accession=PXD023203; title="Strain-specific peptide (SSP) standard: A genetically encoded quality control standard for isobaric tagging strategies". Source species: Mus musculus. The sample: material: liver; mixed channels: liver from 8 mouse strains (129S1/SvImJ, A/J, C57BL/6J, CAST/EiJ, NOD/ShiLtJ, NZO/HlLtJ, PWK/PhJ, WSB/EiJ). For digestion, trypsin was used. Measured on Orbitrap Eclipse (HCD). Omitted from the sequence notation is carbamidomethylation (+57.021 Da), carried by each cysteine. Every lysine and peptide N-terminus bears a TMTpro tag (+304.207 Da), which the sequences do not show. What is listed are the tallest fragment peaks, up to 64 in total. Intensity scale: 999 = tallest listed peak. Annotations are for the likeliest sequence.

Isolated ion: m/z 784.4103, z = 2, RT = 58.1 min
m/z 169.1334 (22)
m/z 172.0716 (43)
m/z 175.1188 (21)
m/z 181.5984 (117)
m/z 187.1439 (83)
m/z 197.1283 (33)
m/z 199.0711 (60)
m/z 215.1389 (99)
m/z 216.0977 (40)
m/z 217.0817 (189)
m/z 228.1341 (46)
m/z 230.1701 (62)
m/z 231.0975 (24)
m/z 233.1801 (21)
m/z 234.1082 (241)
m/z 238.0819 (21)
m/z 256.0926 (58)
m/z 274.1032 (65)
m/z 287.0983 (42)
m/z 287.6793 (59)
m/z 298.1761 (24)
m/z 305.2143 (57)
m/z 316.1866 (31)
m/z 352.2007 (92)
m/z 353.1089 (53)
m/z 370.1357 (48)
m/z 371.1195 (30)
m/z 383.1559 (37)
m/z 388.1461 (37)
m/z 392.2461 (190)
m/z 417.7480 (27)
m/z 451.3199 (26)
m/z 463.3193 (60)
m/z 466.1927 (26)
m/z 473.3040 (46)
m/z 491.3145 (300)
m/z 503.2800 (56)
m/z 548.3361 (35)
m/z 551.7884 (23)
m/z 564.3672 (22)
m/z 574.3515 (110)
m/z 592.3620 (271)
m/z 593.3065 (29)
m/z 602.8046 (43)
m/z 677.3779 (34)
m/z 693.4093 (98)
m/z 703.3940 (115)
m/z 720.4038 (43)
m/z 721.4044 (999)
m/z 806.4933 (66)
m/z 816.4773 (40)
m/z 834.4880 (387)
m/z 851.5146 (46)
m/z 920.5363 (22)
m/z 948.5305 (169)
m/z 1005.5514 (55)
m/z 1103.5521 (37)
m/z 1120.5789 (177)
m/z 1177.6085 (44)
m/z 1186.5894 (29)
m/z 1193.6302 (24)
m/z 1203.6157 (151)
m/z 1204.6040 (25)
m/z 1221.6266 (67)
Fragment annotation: 234.1082 -> y2 +TN, 392.2461 -> b1 +S, 491.3145 -> b2 +V, 592.3620 -> b3 +T, 721.4044 -> b4 +E, 834.4880 -> b5 +L, 948.5305 -> b6 +N, 1005.5514 -> b7 +G, 1120.5789 -> b8 +D, 1221.6266 -> b9 +T, 216.0977 -> y2-18, 217.0817 -> y2-17, 473.3040 -> b2-18, 574.3515 -> b3-18, 703.3940 -> b4-18, 816.4773 -> b5-18, 1103.5521 -> b8-17, 1203.6157 -> b9-18, 1204.6040 -> b9-17, 463.3193 -> a2, 564.3672 -> a3, 693.4093 -> a4, 806.4933 -> a5, 920.5363 -> a6, 1193.6302 -> a9, 172.0716 -> internal-NG, 187.1439 -> internal-TI-28, 197.1283 -> internal-TI-18, 215.1389 -> internal-TI, 228.1341 -> internal-LN, 231.0975 -> internal-TE, 256.0926 -> internal-GDT-18, 274.1032 -> internal-GDT, 287.0983 -> internal-NGD, 298.1761 -> internal-TIT-18, 316.1866 -> internal-TIT, 388.1461 -> internal-NGDT, 305.2143 -> whole tag
Putative IDs: {"SVTELNGDTITN": 0.99}
Modifications: only the fixed ones
Precursor error: -0.1 ppm
Bonds covered: 10 of 11
Observed mass: 1566.806 Da
Peptide ends: one end was not made by the enzyme
Residues whose order the peaks leave open: T11-N12